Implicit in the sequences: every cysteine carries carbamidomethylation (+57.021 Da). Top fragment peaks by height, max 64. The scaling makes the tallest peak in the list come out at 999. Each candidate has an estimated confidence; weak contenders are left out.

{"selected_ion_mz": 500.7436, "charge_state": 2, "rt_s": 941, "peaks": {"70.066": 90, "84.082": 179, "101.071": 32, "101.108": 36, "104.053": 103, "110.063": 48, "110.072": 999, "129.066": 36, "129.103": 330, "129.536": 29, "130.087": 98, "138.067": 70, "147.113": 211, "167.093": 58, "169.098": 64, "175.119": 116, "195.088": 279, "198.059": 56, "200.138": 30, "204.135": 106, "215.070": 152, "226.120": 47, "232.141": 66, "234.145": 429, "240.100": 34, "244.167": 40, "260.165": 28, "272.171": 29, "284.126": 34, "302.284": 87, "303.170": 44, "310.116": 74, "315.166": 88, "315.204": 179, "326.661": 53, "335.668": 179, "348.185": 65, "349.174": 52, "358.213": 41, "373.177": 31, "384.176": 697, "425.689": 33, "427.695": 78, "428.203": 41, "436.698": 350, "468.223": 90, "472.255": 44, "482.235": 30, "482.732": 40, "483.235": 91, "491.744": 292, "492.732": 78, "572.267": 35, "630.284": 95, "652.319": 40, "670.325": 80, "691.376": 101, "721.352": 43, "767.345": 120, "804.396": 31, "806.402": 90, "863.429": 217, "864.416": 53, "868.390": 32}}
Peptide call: HGDSVRN[Deamidated]SK
ID confidence: almost certain
Mass error: -0.7 ppm
Explained intensity: 59%
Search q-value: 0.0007
Source protein: Keratin, type II cytoskeletal 1 (KRT1, P04264)
Residues: 387-395
Protein's organism: Homo sapiens
Neutral mass: 999.473 Da
Order not fixed by the main ion series: S4-R6
Peak annotations: y1 at 147.113 | y2 at 234.145 | y3 at 349.174 | y6 at 691.376 | y7 at 806.402 | y8 at 863.429 | b2 at 195.088 | b3 at 310.116 | b6 at 652.319 | b6^2 at 326.661 | b7 at 767.345 | b7^2 at 384.176 | b8^2 at 427.695 | y1-H2O at 129.103 | y1-NH3 at 130.087 | a2 at 167.093 | precursor-H2O^2 at 491.744 | immonium K-NH3 at 84.082 | immonium K at 101.108 | immonium H at 110.072

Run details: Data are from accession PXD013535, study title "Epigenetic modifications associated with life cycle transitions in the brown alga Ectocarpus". Sample from Ectocarpus siliculosus. Conditions of this sample: strain: Ec32; material: histones from isolated nuclei; extract: acid-extracted histones, SDS-PAGE gel band, protease digest. Proteins were digested with trypsin. Peptides were fragmented with HCD and the spectra were recorded on Q Exactive HF-X.